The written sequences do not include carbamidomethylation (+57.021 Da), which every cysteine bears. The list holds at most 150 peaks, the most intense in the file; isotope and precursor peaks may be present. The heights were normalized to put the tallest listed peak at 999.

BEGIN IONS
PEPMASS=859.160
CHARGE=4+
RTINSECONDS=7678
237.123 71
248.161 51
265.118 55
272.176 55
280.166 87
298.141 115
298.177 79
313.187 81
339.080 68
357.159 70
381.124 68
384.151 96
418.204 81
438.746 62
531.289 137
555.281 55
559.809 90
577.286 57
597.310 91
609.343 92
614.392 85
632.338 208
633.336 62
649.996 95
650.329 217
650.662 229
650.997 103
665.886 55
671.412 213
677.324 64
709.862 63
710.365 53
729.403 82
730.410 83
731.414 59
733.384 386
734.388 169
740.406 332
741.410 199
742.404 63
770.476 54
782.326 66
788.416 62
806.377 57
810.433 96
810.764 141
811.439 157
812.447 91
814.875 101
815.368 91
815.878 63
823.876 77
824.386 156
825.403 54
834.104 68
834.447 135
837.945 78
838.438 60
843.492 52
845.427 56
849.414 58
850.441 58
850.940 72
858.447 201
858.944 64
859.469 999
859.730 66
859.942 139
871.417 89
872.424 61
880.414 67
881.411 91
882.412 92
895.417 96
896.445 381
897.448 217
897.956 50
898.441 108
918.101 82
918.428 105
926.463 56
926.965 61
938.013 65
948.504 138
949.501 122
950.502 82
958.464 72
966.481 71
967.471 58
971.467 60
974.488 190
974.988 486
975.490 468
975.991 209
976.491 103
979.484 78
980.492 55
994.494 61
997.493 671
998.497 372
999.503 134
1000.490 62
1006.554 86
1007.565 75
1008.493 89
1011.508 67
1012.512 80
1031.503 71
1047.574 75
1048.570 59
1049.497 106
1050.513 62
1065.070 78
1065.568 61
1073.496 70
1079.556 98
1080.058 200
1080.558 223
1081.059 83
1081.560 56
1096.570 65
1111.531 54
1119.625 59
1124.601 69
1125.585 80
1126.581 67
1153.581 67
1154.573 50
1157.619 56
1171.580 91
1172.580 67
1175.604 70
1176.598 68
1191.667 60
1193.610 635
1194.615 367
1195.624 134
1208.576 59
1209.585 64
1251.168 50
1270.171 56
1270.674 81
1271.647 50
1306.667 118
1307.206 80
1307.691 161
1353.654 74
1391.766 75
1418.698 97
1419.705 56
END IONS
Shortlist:
1) TKHENSVFTVM[Oxidation]E[Methyl]NTLVGYCPVTYTTLNER [0.15]
2) TK[Methyl]HENSVFTVM[Oxidation]ENTLVGYCPVTYTTLNER [0.15]
3) TKHE[Methyl]NSVFTVM[Oxidation]ENTLVGYCPVTYTTLNER [0.10]
4) something else [0.60]
Fragment annotation (top candidate): {"997.49": "y8", "1193.61": "y10", "733.38": "y6", "896.45": "y7", "998.50": "y8 iso1", "1194.62": "y10 iso1", "897.45": "y7 iso1", "632.34": "y5", "734.39": "y6 iso1", "531.29": "y4", "1195.62": "y10 iso2", "999.50": "y8 iso2", "1079.56": "y9-NH3", "597.31": "y10^2+", "881.41": "b15^2+", "280.17": "internal PVT-H2O", "418.20": "y3", "1125.59": "b10-H2O", "298.18": "internal PVT", "979.48": "y8-H2O", "1353.65": "y11", "1175.60": "y10-H2O", "357.16": "internal CPV", "381.12": "internal GYC", "1176.60": "y10-H2O iso1", "1126.58": "b10-H2O iso1", "1096.57": "y9", "677.32": "y11^2+", "633.34": "y5 iso1", "980.49": "y8-H2O iso1", "1111.53": "y28^3+"}

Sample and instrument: Sample from Nematostella vectensis. enzyme=trypsin. Instrument: Q Exactive (fragmentation by HCD).